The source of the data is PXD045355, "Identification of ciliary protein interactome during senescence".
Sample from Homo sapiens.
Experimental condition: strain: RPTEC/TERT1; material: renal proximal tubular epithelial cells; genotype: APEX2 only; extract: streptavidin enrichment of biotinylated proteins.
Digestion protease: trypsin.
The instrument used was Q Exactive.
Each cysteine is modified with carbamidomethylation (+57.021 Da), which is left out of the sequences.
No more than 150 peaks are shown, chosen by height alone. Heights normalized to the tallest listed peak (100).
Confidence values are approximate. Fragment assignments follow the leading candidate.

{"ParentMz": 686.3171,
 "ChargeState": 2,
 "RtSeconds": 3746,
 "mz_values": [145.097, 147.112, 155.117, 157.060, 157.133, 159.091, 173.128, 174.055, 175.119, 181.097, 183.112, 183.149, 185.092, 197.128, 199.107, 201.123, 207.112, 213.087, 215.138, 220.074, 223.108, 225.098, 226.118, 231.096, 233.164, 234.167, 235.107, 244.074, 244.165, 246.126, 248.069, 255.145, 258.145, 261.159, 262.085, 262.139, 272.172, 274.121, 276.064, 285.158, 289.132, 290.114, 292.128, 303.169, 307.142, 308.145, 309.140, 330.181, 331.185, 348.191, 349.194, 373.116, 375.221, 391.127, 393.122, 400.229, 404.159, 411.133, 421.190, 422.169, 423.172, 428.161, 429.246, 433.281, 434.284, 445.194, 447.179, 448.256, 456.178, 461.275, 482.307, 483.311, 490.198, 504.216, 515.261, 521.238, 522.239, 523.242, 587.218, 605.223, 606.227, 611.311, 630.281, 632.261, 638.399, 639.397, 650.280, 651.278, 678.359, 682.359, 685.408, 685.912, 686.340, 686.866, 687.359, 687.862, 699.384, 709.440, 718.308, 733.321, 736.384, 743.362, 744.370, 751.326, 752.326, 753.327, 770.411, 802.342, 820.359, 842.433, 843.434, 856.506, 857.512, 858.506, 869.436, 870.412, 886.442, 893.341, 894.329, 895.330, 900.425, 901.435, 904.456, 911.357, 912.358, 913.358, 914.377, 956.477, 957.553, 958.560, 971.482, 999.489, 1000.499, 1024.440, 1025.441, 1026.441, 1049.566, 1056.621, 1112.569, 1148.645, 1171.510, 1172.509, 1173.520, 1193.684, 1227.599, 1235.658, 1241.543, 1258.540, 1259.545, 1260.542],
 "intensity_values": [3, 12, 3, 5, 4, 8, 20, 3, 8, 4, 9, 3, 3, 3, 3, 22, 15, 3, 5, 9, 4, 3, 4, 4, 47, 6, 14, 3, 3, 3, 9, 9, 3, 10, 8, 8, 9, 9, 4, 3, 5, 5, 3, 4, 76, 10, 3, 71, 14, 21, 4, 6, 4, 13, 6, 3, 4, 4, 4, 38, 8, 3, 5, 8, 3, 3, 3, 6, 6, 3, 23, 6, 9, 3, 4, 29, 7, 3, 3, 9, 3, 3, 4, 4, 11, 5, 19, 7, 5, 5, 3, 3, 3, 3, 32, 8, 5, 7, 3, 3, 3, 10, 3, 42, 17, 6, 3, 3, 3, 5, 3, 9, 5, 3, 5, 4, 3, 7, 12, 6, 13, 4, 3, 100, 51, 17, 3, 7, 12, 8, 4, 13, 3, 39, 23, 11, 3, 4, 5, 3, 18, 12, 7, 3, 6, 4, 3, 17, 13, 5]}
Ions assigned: 147.112 (y1) | 307.142 (y2) | 422.169 (y3) | 521.238 (y4) | 650.280 (y5) | 751.326 (y6) | 911.357 (y7) | 456.178 (y7 2+) | 1024.440 (y8) | 1171.510 (y9) | 1258.540 (y10) | 201.123 (b2) | 348.191 (b3) | 461.275 (b4) | 289.132 (y2-H2O) | 290.114 (y2-NH3) | 404.159 (y3-H2O) | 504.216 (y4-NH3) | 733.321 (y6-H2O) | 893.341 (y7-H2O) | 894.329 (y7-NH3) | 447.179 (y7-H2O 2+) | 183.112 (b2-H2O) | 330.181 (b3-H2O) | 173.128 (a2) | 433.281 (a4) | 207.112 (internal SF-CO) | 213.087 (internal TE-H2O) | 231.096 (internal TE) | 233.164 (internal FI-CO) | 235.107 (internal SF) | 244.074 (internal CT-H2O) | 246.126 (internal IC-CO) | 248.069 (internal DC-CO) | 261.159 (internal FI) | 262.085 (internal CT) | 274.121 (internal IC) | 276.064 (internal DC) | 373.116 (internal CTE-H2O) | 391.127 (internal CTE) | 421.190 (internal FIC) | 445.194 (internal TEVD) | 490.198 (internal CTEV) | 522.239 (internal FICT) | 234.167 (internal FI-CO 13C) | 308.145 (y2 13C) | 331.185 (b3-H2O 13C) | 349.194 (b3 13C) | 423.172 (y3 13C) | 434.284 (a4 13C) | 523.242 (internal FICT 13C) | 651.278 (y5 13C) | 752.326 (y6 13C) | 753.327 (y6 13C2) | 895.330 (y7-NH3 13C) | 912.358 (y7 13C) | 913.358 (y7 13C2) | 1025.441 (y8 13C) | 1026.441 (y8 13C2) | 1172.509 (y9 13C) | 1173.520 (y9 13C2) | 1259.545 (y10 13C) | 1260.542 (y10 13C2)
Putative peptide: LSFICTEVDCK (prob. 99%)
Monoisotopic mass: 1370.6210 Da
Mass error: -1.0 ppm
Explained intensity: 68%
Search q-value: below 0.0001
Protein: Fermitin family homolog 2 (FERMT2, Q96AC1)
Position in protein: 634-644
Organism: Homo sapiens
Precursor neutral mass: 1370.620 Da